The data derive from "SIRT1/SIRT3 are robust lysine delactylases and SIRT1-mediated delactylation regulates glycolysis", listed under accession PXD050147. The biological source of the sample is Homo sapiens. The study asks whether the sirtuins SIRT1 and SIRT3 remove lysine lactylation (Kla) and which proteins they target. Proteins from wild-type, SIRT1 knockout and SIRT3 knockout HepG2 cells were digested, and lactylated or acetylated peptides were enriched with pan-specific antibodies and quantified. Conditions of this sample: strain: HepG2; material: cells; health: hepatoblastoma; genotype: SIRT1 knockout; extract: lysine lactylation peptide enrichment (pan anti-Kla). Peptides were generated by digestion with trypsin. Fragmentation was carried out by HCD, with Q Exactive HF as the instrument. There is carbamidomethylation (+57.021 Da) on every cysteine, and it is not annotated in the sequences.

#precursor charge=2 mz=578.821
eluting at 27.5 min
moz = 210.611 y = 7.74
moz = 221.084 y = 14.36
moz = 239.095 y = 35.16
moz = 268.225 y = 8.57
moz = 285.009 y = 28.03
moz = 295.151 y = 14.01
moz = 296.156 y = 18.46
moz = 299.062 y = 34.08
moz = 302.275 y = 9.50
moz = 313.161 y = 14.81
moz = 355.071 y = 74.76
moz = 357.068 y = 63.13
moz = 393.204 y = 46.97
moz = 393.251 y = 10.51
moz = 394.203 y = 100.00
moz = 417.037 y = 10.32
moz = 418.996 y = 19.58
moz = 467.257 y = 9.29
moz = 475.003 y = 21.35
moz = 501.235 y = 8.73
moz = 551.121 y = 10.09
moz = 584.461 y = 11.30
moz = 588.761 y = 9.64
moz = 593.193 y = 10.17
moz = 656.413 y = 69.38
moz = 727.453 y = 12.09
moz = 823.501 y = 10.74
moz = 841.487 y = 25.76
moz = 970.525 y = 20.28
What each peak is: y5 (656.413); y6 (727.453); y7 (841.487); y8 (970.525); b5 (501.235)
Best match: SVENAPLAK[+72.0211]R, 40%
Observed mass: 1155.627 Da